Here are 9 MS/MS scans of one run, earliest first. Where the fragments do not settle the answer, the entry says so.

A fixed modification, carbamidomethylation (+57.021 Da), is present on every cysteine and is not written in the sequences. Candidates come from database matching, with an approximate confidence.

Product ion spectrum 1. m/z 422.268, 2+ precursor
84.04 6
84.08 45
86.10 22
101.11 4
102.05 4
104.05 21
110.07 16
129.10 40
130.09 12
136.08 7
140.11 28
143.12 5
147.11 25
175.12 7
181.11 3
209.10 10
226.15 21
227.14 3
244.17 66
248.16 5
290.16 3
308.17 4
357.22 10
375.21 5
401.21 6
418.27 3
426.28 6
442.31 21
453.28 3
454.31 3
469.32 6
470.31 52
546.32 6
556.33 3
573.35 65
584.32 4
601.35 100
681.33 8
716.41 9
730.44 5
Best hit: IK[+56.0262]AVTQK (doubtful)
Assignments:
immonium K-NH3 84.08
y1-H2O 129.10
y1 147.11
immonium L/I 86.10
y1-NH3 130.09
y5 546.32
immonium Q-NH3 84.04
y6 730.44
immonium K 101.11

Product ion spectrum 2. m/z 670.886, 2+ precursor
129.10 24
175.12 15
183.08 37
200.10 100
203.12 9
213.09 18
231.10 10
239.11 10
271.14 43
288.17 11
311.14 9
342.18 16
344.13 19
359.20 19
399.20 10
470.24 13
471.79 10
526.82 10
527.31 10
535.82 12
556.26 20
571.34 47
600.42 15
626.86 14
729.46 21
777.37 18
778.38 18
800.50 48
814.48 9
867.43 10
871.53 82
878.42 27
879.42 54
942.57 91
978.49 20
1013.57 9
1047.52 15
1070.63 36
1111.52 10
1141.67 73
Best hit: AQAQAAAEK[+56.0262]LRK (fairly confident)
Assignments:
b2 200.10
y8 942.57
y7 871.53
y10 1141.67
y6 800.50
y10^2 571.34
b3 271.14
b2-NH3 183.08
y9 1070.63
y1-H2O 129.10
y5 729.46
int AQAA 342.18
y4 600.42
y11-NH3^2 626.86
b5 470.24
y9^2 535.82
b4 399.20
y8^2 471.79
y9-H2O^2 526.82
y9-NH3^2 527.31

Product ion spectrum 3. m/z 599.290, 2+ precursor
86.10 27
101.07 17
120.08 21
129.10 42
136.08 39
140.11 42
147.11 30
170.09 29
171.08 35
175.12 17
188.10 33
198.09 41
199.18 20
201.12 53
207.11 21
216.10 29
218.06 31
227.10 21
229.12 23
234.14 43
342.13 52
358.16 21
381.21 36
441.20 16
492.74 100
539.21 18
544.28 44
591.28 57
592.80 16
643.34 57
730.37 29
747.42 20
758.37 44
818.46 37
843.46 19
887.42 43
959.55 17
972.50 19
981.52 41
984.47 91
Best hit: unassigned

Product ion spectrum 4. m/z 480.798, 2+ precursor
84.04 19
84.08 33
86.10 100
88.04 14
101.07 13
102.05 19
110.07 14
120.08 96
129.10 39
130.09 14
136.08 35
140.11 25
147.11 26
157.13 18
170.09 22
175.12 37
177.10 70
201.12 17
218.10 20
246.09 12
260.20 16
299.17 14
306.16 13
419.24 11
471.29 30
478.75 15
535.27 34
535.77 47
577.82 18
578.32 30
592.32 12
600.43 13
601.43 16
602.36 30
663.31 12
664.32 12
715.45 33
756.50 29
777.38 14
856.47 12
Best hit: GFNK[+56.0262]VVLK (tentative)
Assignments:
immonium L/I 86.10
immonium F 120.08
a2 177.10
y1-H2O 129.10
immonium K-NH3 84.08
y6 756.50
y1 147.11
y2 260.20
y1-NH3 130.09

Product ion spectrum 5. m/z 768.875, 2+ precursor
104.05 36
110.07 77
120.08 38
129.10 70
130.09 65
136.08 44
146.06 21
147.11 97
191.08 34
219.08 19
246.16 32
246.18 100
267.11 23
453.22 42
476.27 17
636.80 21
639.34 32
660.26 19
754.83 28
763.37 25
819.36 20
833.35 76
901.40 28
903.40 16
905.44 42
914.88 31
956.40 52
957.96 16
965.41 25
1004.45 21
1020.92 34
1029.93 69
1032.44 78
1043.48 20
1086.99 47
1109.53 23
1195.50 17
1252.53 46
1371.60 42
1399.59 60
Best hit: unassigned

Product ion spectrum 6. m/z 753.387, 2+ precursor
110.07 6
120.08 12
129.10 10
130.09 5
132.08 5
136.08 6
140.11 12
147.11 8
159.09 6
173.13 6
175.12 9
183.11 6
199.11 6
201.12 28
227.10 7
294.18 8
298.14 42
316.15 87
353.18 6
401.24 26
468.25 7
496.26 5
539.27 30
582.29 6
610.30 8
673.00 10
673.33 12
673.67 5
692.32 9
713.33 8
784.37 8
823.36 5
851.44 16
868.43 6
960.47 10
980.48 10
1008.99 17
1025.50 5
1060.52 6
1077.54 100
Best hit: LSDIPEGK[+56.0262]NMAFK (fairly confident)
Assignments:
y9 1077.54
b3 316.15
b3-H2O 298.14
y9^2 539.27
b2 201.12
y7 851.44
immonium F 120.08
y8 980.48
y1-H2O 129.10
y2 294.18
y5 610.30
int PEGK[+56.0262]NM 713.33
y1 147.11
int PEGK[+56.0262] 468.25
int PE 227.10
int PE-CO 199.11
a2 173.13
int PEGK[+56.0262]N 582.29
b2-H2O 183.11
y1-NH3 130.09
y4 496.26

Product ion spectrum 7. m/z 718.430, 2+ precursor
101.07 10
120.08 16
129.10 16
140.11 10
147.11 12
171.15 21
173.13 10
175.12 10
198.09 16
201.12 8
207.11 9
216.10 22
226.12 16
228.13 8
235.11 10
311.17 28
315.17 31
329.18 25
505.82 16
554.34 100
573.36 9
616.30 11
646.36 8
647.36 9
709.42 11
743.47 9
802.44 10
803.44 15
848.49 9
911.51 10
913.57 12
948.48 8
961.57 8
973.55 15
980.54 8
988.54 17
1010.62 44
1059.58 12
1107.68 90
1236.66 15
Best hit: QSLPPGLAVK[+56.0262]ELK (fairly confident)
Assignments:
y10^2 554.34
y10 1107.68
y9 1010.62
b3-H2O 311.17
b3 329.18
b2 216.10
y9^2 505.82
b2-H2O 198.09
y1-H2O 129.10
y8 913.57
y1 147.11
prec-H2O^2 709.42
int SL-CO 173.13
a1 101.07
y6 743.47
y4 573.36
int SL 201.12

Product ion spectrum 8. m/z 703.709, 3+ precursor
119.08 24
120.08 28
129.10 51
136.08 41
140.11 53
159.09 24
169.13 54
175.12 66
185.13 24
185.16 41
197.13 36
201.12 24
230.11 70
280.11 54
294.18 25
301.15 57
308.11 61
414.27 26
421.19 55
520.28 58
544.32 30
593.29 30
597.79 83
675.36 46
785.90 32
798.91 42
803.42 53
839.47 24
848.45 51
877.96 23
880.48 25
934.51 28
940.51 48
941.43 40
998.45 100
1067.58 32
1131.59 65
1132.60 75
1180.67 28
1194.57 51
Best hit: TQAIVCQQLDLTHLK[+56.0262]ER (leaning)
Assignments:
b2 230.11
y1 175.12
b3 301.15
y13^2 848.45
y15^2 940.51
y12^2 798.91
y8 1067.58
y9 1180.67
y6 839.47

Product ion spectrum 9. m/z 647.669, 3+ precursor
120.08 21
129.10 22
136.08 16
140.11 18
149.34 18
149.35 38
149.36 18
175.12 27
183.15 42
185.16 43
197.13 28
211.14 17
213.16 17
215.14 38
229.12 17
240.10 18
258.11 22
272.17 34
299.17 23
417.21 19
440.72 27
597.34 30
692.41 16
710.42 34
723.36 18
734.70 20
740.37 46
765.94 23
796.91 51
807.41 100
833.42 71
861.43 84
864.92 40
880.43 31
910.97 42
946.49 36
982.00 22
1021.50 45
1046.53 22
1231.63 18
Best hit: LVDPMDRK[+56.0262]PTEIEWR (doubtful)
Assignments:
y12^2 807.41
y6 833.42
a2 185.16
y13^2 864.92
y1 175.12
y6^2 417.21
b2 213.16

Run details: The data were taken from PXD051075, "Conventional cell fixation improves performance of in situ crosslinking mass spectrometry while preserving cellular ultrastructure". Species listed for the study: Escherichia coli and Homo sapiens. Experimental condition: strain: A549; material: cells; treatment: no fixation; dose: 1 mM labeling reagent; time: 30 min labeling; medium: Ham's F-12K with 10% FBS. Protease for the digest: trypsin. The instrument in this experiment was Orbitrap Eclipse; ions were fragmented by HCD.